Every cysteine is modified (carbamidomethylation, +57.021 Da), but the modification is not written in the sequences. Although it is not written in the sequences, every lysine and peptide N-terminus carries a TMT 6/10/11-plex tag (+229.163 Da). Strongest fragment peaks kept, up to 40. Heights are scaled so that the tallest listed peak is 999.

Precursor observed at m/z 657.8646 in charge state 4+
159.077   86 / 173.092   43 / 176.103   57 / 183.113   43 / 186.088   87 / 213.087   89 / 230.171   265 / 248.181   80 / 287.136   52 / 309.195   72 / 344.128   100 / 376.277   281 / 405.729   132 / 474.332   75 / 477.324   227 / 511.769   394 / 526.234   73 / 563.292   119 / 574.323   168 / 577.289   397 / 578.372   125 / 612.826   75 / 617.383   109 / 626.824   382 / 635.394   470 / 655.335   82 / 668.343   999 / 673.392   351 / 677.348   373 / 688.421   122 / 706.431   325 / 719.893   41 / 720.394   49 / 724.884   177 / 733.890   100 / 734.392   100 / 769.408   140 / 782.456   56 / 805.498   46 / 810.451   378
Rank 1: CLAVHPDMVTIATGQVAGTTK
Conf.: secure, 99%
Runners-up: none in contention
Modified residues: only the fixed ones | Chemical formula: C108[13C]8H196N28[15N]2O34S2 | Calculated mass: 2627.4181 Da | Error: +4.3 ppm | Share of listed intensity explained: 91% | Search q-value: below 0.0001 | Source protein: Echinoderm microtubule-associated protein-like 2 (Eml2, Q7TNG5) | Protein's organism: Mus musculus | Residues whose order the peaks leave open: C1-A3, P6-D7, T13-Q15
Annotated peaks:
376.277	y1 +K
477.324	y2 +T
578.372	y3 +T
635.394	y4 +G
706.431	y5 +A
805.498	y6 +V
574.323	b3 +CLA
673.392	b4 +V
810.451	b5 +H
405.729	b5++
511.769	b7++ +PD
577.289	b8++ +M
626.824	b9++ +V
677.348	b10++ +T
733.890	b11++ +I
769.408	b12++ +A
617.383	y4-H2O
309.195	y4-H2O++
688.421	y5-H2O
668.343	b10-H2O++
724.884	b11-H2O++
782.456	a5
159.077	internal TG
173.092	internal AT
186.088	internal GQ
213.087	internal PD
287.136	internal TGQ
344.128	internal PDM
230.171	tag ion
734.392	b11++ isotope

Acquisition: Derived from Mus musculus. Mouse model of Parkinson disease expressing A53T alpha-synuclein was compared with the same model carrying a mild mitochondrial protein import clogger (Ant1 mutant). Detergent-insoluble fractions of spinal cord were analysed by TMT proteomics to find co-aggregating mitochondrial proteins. Recorded for this sample: material: spinal cord, Triton X-100 insoluble fraction; extract: 0.5% Triton X-100 insoluble fraction. Digestion was done with trypsin. Data were collected on Orbitrap Fusion Lumos.